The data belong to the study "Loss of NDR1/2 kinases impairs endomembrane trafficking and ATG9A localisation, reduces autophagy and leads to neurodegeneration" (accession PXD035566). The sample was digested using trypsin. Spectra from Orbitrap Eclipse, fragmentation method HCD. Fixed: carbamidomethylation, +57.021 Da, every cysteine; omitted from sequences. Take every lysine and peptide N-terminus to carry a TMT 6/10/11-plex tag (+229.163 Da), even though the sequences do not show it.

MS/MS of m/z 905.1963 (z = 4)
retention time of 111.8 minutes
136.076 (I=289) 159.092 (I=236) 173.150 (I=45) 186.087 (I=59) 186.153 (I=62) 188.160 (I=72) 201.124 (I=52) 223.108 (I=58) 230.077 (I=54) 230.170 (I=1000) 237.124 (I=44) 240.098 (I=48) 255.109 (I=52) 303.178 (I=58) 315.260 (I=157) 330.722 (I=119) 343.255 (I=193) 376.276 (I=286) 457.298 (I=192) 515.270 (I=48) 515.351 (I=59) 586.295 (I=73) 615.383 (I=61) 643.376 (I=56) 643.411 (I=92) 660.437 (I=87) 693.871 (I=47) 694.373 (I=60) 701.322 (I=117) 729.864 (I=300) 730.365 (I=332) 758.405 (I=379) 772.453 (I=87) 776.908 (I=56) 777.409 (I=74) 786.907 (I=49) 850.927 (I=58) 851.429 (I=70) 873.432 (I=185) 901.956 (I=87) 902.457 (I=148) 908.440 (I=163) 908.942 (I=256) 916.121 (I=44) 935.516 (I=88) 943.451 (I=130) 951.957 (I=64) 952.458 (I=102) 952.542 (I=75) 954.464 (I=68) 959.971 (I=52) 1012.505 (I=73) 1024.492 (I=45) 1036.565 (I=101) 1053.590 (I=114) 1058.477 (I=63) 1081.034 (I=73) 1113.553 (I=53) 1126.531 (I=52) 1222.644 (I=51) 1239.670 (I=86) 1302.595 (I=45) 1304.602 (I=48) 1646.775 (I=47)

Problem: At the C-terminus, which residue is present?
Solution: Lysine [K].

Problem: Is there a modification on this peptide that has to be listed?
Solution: No, nothing to report.

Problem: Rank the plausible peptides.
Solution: LNWDDRTVNDLEDSYGQQWTYEQRK
Assignment confidence: very high

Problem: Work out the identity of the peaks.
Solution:
136.076 immonium Y
159.092 immonium W
186.087 internal GQ
201.124 internal TV
230.077 internal ND
230.170 tag ion
315.260 a1
330.722 y3++
343.255 b1
376.276 y1
457.298 b2
515.270 b6++
515.351 y2-NH3
615.383 a3
643.376 b3
643.411 y3-NH3
660.437 y3
729.864 b10++
730.365 b10++ isotope
758.405 b4
772.453 y4-NH3
776.908 y10++
777.409 y10++ isotope
850.927 b12++
851.429 b12++ isotope
873.432 b5
901.956 y12++
902.457 y12++ isotope
908.440 b13++
908.942 b13++ isotope
935.516 y5-NH3
943.451 b14-NH3++
951.957 b14++
952.458 b14++ isotope
952.542 y5
1012.505 b6-NH3
1024.492 b15-H2O++
1036.565 y6-NH3
1053.590 y6
1113.553 b7-NH3
1222.644 y7-NH3
1239.670 y7

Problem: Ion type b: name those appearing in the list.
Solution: b1, b2, b3, b4, b5, b6, b10, b12, b13 and b14.

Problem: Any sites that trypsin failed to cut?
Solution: 2, on the C-terminal side of R6 and R24.

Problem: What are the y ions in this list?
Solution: y1, y3, y5, y6, y7, y10 and y12.

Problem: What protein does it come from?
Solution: Sodium/potassium-transporting ATPase subunit alpha-3 (Atp1a3, Q6PIC6), residues 878 to 902.